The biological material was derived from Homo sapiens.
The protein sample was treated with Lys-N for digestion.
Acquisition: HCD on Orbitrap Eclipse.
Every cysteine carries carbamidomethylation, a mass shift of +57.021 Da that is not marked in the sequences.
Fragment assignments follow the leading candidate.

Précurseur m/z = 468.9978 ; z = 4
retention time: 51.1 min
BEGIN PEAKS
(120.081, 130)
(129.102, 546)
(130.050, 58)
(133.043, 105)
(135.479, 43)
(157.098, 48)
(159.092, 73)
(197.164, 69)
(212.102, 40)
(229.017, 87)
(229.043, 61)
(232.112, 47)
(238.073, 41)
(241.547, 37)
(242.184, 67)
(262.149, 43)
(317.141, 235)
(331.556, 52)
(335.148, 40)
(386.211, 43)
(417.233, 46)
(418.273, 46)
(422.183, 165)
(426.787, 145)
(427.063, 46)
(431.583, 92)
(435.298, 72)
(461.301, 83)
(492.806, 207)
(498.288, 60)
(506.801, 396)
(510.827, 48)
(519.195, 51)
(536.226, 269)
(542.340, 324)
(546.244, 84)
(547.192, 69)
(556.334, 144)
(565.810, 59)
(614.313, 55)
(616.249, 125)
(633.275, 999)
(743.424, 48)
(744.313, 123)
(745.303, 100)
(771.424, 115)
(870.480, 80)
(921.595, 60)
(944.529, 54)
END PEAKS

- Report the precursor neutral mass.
  1871.962 Da, the result of (m/z minus 1.00728) times 4.

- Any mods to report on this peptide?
  No modification to report.

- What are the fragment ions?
  C(cam) immonium: 133.043
int(PN): 212.102
b2+: 242.184
y2+: 262.149
y5++: 317.141
b7-NH3++: 418.273
y3+: 422.183
b7++: 426.787
b8-NH3++: 498.288
b8++: 506.801
y4-NH3+: 519.195
y4+: 536.226
b9++: 556.334
y5-NH3+: 616.249
y5+: 633.275
y6-H2O+: 744.313
y6-NH3+: 745.303

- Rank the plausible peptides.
  KIVLRLECVEPNCRS (99%)

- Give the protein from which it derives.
  Large ribosomal subunit protein eL42 (RPL36A, P83881), residues 65 to 79 (shared; other genes: 1).

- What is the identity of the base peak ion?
  The peak at m/z 633.275 comes from y5+, that is, the last 5 residues (PNCRS), charge 1+.

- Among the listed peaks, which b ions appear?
  b2, b7, b8 and b9.

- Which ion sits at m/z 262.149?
  The peak at m/z 262.149 is the ion y2+, which here means the last 2 residues (RS), charge 1+.